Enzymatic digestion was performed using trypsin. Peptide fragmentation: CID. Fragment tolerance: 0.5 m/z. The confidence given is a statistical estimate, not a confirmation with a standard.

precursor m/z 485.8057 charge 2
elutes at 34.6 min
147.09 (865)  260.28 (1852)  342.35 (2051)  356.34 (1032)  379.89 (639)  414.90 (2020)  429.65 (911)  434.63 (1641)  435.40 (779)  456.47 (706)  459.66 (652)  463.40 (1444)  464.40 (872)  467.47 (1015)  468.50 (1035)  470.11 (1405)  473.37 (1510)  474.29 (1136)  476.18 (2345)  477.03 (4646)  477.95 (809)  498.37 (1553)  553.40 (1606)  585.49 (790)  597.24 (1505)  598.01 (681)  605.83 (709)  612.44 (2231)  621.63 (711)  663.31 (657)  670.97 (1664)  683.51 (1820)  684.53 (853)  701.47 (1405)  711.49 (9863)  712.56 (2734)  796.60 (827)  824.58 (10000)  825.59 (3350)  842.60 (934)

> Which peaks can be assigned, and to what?
147.09 -> y1 +K, 260.28 -> y2 +L, 473.37 -> y4 +NV, 701.47 -> y6 +VE, 498.37 -> b4, 612.44 -> b5 +N, 711.49 -> b6 +V, 356.34 -> b6^2, 824.58 -> b7 +L, 456.47 -> y4-17, 585.49 -> y5-17, 796.60 -> a7, 342.35 -> y3-17 or y6-18^2, 683.51 -> y6-18 or a6, 477.03 -> precursor-18^2, 712.56 -> b6 isotope, 825.59 -> b7 isotope

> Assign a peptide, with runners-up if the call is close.
1) IRVENVLK 99%

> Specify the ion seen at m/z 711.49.
That peak, m/z 711.49, is b6: the first 6 residues (IRVENV), charge 1+.

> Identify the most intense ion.
The ion b7 accounts for m/z 824.58: the first 7 residues (IRVENVL), charge 1+.

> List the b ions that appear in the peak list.
b4, b5, b6 and b7.